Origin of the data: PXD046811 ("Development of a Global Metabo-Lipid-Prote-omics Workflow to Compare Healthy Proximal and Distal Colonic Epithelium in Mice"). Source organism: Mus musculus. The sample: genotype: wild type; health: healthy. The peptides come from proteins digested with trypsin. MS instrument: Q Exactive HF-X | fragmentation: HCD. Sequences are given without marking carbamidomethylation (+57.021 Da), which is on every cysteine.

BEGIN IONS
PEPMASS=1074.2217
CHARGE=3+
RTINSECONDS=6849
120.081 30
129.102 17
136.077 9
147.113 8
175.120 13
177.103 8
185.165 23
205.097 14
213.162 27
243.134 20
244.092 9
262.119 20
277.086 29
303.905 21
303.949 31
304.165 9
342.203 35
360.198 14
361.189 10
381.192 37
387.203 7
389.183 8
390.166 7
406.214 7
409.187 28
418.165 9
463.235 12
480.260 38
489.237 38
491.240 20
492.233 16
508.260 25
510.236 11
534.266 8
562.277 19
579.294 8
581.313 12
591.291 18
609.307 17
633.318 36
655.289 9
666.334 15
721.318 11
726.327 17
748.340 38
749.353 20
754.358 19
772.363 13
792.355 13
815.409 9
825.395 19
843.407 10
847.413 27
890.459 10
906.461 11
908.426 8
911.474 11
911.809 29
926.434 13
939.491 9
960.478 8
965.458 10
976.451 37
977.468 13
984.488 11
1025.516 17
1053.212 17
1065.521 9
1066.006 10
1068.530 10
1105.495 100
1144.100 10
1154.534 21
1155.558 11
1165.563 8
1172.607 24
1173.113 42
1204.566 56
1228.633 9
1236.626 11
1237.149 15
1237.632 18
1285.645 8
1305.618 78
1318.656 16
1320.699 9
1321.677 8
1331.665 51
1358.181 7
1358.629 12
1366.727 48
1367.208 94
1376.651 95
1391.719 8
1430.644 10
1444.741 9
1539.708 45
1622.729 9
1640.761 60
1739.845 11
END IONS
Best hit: VLEM[Oxidation]PYQGGELSMVILLPKDIEDESTGLK
Match confidence: fairly confident, 90%
PTMs: oxidation on M4 | Molecular formula: C142H234N32O48S2 | Calculated monoisotopic mass: 3219.6295 Da | Mass error: +4.3 ppm | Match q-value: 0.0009 | Order not fixed by the main ion series: V1-L2, P5-Y6, G9-L16, P18-E22, D23-L28
Marked peaks: 147.113: y1 +K, 1331.665: y12, 666.334: y12++, 1444.741: y13 +L, 1144.100: y21++, 1172.607: y22++ +G, 1366.727: y25++ +PYQ, 960.478: y26+++ +M[Oxidation], 213.162: b2 +VL, 342.203: b3 +E, 489.237: b4 +M[Oxidation], 749.353: b6 +PY, 1236.626: b22++, 129.102: y1-H2O, 609.307: y11-NH3++, 1358.181: y25-NH3++, 1285.645: b23-NH3++, 185.165: a2, 1068.530: precursor-NH3+++, 136.077: imm. Y, 1173.113: y22++ iso1